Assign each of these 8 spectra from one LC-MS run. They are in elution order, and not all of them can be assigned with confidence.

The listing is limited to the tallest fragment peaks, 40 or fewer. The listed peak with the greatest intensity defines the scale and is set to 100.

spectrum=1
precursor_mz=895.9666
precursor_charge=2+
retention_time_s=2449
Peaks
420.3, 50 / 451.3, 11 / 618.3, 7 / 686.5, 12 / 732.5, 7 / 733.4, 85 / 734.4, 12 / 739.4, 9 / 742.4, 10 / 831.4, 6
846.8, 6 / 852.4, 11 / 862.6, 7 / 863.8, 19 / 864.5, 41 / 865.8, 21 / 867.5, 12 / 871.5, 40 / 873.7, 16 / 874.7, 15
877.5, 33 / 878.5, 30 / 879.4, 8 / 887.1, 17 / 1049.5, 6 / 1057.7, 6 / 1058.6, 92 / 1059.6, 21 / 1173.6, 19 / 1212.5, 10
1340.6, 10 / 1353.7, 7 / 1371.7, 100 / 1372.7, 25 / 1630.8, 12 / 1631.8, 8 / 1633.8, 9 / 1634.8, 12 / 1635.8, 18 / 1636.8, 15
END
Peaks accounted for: y_1 (451.3); y_3 (742.4); y_4 (873.7); y_6 (1058.6); y_7 (1173.6); y_9 (1371.7); y_9²⁺ (686.5); b_1 (420.3); b_3 (618.3); b_4 (733.4); b_7 (1049.5); b_8 (1212.5); b_9 (1340.6); y_9-H2O (1353.7); parent-H2O²⁺ (887.1); b_4 isotope (734.4); y_6 isotope (1059.6); y_9 isotope (1372.7)
Sequence: (+304.21)-DPTN(+0.98)GQMYQK(+304.21)
Assignment confidence: 0.95
Precursor error: +1.2 ppm
Protein match: Ubiquitin conjugation factor E4 A (UBE4A, Q14139)
Position in protein: 318-327
Residues the ladder does not order: P2-T3, G5-Q6

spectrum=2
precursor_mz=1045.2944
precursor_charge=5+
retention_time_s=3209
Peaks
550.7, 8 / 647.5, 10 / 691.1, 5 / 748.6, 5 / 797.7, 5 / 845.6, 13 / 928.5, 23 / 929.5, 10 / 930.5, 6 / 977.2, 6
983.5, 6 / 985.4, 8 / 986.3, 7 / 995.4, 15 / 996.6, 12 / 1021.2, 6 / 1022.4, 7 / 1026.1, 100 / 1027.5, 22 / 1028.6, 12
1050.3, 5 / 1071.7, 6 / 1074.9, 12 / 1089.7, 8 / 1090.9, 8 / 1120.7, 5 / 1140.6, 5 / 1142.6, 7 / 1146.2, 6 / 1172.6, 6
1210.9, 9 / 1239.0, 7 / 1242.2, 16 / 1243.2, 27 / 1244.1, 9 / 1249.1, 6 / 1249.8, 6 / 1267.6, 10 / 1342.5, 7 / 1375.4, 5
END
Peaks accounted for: y_10 (928.5); y_11 (1027.5); y_12 (1142.6); y_14²⁺ (845.6); y_18²⁺ (1089.7); y_22³⁺ (995.4); y_29³⁺ (1249.1); b_8²⁺ (797.7); b_11²⁺ (977.2); b_14²⁺ (1120.7); b_7-H3PO4²⁺ (691.1); b_8-H3PO4²⁺ (748.6); b_12-H3PO4²⁺ (985.4); b_14-H3PO4²⁺ (1071.7); parent-H3PO4⁵⁺ (1026.1); y_10 isotope (929.5); y_11 isotope (1028.6)
Sequence: (+304.21)-YVTK(+304.21)PNS(+79.97)DDEDDGDEK(+304.21)EDDEEDK(+304.21)DDVPGPSTGGSLR
Assignment confidence: 0.65
Could also be: (+304.21)-YVT(+79.97)K(+304.21)PNSDDEDDGDEK(+304.21)EDDEEDK(+304.21)DDVPGPSTGGSLR, probability 0.15

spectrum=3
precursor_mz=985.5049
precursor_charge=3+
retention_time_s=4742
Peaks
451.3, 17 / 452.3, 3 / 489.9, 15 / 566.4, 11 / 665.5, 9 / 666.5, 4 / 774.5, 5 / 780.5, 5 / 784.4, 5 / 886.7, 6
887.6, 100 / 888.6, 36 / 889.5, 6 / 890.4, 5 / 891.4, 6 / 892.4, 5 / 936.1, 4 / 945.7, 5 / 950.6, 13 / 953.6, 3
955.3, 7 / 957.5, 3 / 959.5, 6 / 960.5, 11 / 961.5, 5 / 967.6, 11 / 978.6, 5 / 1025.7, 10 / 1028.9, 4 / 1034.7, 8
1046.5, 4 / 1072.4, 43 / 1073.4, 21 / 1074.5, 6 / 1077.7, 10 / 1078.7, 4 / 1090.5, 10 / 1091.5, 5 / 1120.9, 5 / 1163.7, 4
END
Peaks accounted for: y_1 (451.3); y_2 (566.4); y_3 (665.5); y_4 (780.5); y_6 (978.6); y_6²⁺ (489.9); y_7 (1077.7); y_16²⁺ (1034.7); b_5 (774.5); b_6 (887.6); y_6-H2O (960.5); y_16-H2O²⁺ (1025.7); b_7-NH3 (967.6); y_1 isotope (452.3); y_3 isotope (666.5); b_6 isotope (888.6); y_6-H2O isotope (961.5); y_7 isotope (1078.7)
Sequence: (+304.21)-AIVDALPPPC(+57.02)ESAC(+47.98)TVPTDVDK(+304.21)
Assignment confidence: 0.35

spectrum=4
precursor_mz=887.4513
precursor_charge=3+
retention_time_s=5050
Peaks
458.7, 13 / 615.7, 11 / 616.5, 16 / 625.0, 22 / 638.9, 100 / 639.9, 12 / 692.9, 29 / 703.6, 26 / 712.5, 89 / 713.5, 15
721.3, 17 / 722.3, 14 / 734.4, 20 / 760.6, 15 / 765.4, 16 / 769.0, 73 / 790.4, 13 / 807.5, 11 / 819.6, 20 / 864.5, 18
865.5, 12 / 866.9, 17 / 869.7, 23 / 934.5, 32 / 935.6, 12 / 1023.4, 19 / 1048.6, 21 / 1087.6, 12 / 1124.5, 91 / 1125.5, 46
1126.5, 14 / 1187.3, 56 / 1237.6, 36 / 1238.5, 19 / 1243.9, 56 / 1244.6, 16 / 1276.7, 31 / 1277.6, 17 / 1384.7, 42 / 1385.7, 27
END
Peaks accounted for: y_6 (765.4); y_8 (1023.4); y_9 (1124.5); y_10 (1237.6); y_11 (1384.7); y_11²⁺ (692.9); b_4 (734.4); b_6 (934.5); b_7 (1048.6); b_9 (1276.7); b_9²⁺ (638.9); b_10²⁺ (712.5); b_11²⁺ (769.0); b_12²⁺ (819.6); b_16²⁺ (1087.6); b_18²⁺ (1187.3); b_19²⁺ (1243.9); b_10-H2O²⁺ (703.6); b_6 isotope (935.6); y_9 isotope (1125.5); y_10 isotope (1238.5); b_9 isotope (1277.6); y_11 isotope (1385.7)
Sequence: (+304.21)-SVNESLNN(+0.98)LFITEEDYQALR
Assignment confidence: 0.65
Could also be: (+304.21)-SVNESLN(+0.98)NLFITEEDYQALR, probability 0.20
Protein match: Clathrin heavy chain 1 (CLTC, Q00610)
Position in protein: 1462-1481

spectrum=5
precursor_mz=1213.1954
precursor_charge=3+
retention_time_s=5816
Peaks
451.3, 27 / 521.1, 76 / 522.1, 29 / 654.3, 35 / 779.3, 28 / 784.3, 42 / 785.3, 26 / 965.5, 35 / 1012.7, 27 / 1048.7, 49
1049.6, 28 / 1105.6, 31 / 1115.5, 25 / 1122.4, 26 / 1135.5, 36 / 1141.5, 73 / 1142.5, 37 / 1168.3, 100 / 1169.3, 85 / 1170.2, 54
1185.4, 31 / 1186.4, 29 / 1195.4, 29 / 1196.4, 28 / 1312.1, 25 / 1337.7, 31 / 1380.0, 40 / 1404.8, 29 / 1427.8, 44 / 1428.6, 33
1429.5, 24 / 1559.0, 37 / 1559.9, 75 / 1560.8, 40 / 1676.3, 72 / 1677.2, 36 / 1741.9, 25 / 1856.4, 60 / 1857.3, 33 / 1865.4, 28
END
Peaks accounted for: y_6 (784.3); y_17²⁺ (1012.7); b_3 (654.3); b_6 (965.5); b_15²⁺ (1048.7); b_22²⁺ (1427.8); y_6 isotope (785.3)
Sequence: (+304.21)-MAFPVDMLEN(+0.98)C(+57.02)SHEELENSAEDYMSDLR
Assignment confidence: 0.75

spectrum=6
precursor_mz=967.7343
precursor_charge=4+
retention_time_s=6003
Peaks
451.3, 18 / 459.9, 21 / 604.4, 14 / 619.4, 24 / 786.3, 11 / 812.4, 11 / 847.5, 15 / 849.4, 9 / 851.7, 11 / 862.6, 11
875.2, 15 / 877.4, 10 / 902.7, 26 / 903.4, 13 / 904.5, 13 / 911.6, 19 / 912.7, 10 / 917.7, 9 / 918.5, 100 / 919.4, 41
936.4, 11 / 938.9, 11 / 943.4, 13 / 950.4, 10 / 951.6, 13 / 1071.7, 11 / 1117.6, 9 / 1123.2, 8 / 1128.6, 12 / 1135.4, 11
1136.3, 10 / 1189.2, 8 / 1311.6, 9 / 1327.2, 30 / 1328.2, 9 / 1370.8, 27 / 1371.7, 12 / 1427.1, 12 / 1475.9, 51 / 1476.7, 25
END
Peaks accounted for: y_1 (451.3); y_3 (619.4); y_4 (786.3); y_20²⁺ (1327.2); y_21²⁺ (1370.8); y_22²⁺ (1427.1); y_23²⁺ (1475.9); b_3 (604.4); b_5 (847.5); b_6 (918.5); b_6²⁺ (459.9); b_8 (1128.6); b_14²⁺ (911.6); b_18²⁺ (1117.6); y_6-H3PO4 (936.4); parent-H3PO4⁴⁺ (943.4); b_6 isotope (919.4)
Sequence: (+304.21)-SLVQDAPLSDC(+57.02)TETIEGLELTEQTFS(+79.97)PAK(+304.21)
Assignment confidence: 0.85
Precursor error: +1.2 ppm
Protein match: Isoform 4 of Alpha-adducin (ADD1, P35611-4)
Position in protein: 532-560
Residues the ladder does not order: S1-V3, Q4-D5, D10-T14, I15-L18, E19-F25, P27-A28

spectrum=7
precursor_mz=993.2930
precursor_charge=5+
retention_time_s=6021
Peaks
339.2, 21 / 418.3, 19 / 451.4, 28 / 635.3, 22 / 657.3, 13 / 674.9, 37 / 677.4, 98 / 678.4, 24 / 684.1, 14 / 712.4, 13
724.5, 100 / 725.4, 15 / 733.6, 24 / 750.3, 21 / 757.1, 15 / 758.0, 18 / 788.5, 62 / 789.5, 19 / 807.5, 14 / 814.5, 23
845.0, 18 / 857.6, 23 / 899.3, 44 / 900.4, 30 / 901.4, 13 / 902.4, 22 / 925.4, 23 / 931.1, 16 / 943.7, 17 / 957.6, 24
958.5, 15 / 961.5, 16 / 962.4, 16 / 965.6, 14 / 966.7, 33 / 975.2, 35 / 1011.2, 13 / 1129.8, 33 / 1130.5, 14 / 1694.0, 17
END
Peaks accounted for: y_1 (451.4); y_3 (677.4); y_3²⁺ (339.2); y_12²⁺ (845.0); y_14²⁺ (966.7); b_1 (418.3); b_9²⁺ (684.1); b_10²⁺ (733.6); b_26²⁺ (1694.0); y_7-NH3 (1130.5); b_4-H2O (712.4); y_11²⁺ or y_4-H2O (788.5); y_13²⁺ or y_5-NH3 (902.4); y_3 isotope (678.4)
Sequence: (+304.21)-IPQSYEDQTVSQPEDQYSELFQIQDIPTDDIDLEPEK(+304.21) with an M+1 precursor
Assignment confidence: 0.60

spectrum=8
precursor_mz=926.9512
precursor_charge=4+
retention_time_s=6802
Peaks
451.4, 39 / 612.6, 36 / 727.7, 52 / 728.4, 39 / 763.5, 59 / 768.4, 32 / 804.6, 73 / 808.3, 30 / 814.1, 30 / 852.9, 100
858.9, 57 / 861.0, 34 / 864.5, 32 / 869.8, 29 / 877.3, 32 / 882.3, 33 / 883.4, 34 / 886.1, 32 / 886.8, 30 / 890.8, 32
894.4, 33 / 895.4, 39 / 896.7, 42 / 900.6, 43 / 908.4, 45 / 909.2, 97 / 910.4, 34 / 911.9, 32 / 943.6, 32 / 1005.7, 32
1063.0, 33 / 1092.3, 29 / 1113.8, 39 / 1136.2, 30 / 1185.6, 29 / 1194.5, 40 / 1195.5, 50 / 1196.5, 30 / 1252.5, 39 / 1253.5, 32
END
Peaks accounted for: y_7 (894.4); y_9 (1194.5); y_20²⁺ (1185.6); b_6 (900.6); b_18²⁺ (1092.3)
Sequence: (+304.21)-NVPGIDSAYLAM(+15.99)DTEEGVEVVWNEVQFSER with an M+1 precursor
Assignment confidence: 0.45
Could also be: (+304.21)-NVP(+15.99)GIDSAYLAMDTEEGVEVVWNEVQFSER with an M+1 precursor, probability 0.15

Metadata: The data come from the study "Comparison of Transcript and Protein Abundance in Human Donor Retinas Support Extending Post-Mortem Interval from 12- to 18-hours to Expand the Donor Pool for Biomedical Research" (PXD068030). The sample was obtained from Homo sapiens. Recorded for this sample: material: retina (macular punch inferior to fovea); mixed in multiplex: post-mortem interval 12 h and 18 h, 7 donors; fraction: high pH fraction 21% acetonitrile. Digestion was done with trypsin. Instrument: Orbitrap Eclipse; fragmentation: CID. Fragment tolerance: 0.5 m/z.